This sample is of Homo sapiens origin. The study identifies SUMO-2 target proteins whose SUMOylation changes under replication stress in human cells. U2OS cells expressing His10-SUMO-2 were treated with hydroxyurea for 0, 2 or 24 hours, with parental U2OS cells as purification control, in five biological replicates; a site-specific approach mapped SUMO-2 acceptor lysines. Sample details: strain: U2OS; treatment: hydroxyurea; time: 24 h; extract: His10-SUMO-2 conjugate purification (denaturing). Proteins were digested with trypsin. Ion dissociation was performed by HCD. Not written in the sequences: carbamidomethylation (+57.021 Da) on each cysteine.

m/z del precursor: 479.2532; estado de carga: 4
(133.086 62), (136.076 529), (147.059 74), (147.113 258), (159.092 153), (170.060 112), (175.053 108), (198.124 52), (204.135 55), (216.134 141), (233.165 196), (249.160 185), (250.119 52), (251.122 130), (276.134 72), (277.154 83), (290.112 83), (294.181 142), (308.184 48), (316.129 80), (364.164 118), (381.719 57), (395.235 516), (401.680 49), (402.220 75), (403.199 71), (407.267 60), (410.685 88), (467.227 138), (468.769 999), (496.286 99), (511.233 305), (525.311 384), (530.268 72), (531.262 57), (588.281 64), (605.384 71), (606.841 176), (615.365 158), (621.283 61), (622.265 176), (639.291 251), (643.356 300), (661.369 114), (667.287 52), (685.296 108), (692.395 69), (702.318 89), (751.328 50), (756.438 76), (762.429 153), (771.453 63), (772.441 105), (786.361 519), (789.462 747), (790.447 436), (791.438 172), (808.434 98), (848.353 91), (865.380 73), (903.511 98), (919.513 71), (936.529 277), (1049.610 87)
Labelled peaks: 147.113 [y1 +K]; 294.181 [y2 +F]; 407.267 [y3 +L]; 204.135 [y3^2]; 789.462 [y6 +PRE]; 395.235 [y6^2]; 936.529 [y7 +F]; 468.769 [y7^2]; 1049.610 [y8 +L]; 525.311 [y8^2]; 606.841 [y9^2 +Y]; 216.134 [b2 +SK]; 402.220 [b3 +W]; 531.262 [b4 +E]; 588.281 [b5 +G]; 702.318 [b6 +N]; 865.380 [b7 +Y]; 277.154 [y2-NH3]; 771.453 [y6-H2O]; 772.441 [y6-NH3]; 919.513 [y7-NH3]; 198.124 [b2-H2O]; 685.296 [b6-NH3]; 848.353 [b7-NH3]; 316.129 [internal WE]; 496.286 [internal PREL]; 643.356 [internal PRELF]; 136.076 [imm. Y]; 159.092 [imm. W]
Suggested sequence: SKWEGNYLFPRELFK, probability 0.99
Modifications: none | Formula: C92H132N22O23 | Calculated mass: 1912.9836 Da | Precursor mass error: +0.1 ppm | Explained intensity: 56% | Bond coverage: 11 of 14 | Source protein: Nucleolar complex protein 4 homolog (NOC4L, Q9BVI4) | Protein's organism: Homo sapiens